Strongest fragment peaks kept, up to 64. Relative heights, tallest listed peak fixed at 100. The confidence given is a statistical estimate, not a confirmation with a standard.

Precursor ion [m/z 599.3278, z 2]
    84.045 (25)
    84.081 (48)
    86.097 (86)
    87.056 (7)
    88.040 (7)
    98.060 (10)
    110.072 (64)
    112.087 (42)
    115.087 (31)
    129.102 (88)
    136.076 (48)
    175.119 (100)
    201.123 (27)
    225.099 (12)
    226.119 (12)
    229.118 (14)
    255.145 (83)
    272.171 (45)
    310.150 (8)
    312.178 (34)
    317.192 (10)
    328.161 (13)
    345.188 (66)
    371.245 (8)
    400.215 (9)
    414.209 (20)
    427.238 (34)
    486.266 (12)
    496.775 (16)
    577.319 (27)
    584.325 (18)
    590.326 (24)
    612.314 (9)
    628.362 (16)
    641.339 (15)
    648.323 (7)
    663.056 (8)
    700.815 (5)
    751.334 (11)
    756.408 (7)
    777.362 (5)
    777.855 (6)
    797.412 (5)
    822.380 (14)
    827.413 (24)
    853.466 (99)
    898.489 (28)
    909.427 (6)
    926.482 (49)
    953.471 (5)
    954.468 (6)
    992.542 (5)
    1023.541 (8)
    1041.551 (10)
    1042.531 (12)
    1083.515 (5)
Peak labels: 175.119 y1 +R, 272.171 y2 +P, 371.245 y3 +V, 628.362 y5 +AW, 756.408 y6 +Q, 853.466 y7 +P, 427.238 y7^2, 345.188 b3 +STR, 641.339 b6 +PQA, 827.413 b7 +W, 414.209 b7^2, 926.482 b8 +V, 1023.541 b9 +P, 255.145 y2-NH3, 992.542 y8-NH3, 496.775 y8-NH3^2, 328.161 b3-NH3, 317.192 a3, 898.489 a8, 590.326 prec-H2O^2, 226.119 int PQ, 84.045 Q-NH3 immonium, 112.087 R-NH3 immonium
ID: STRPQAWVPR
Estimated probability: 0.99
Modifications: none
Elemental formula: C53H84N18O14
Calculated monoisotopic mass: 1196.6414 Da
Precursor error: -0.3 ppm
Intensity explained: 53%
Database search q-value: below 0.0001
Organism: Mus musculus
Residues whose order the peaks leave open: S1-R3

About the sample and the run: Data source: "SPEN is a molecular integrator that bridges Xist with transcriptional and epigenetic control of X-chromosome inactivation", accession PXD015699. The sample was prepared from Mus musculus. Protease for the digest: trypsin. Acquisition details: instrument Q Exactive HF-X, fragmentation HCD.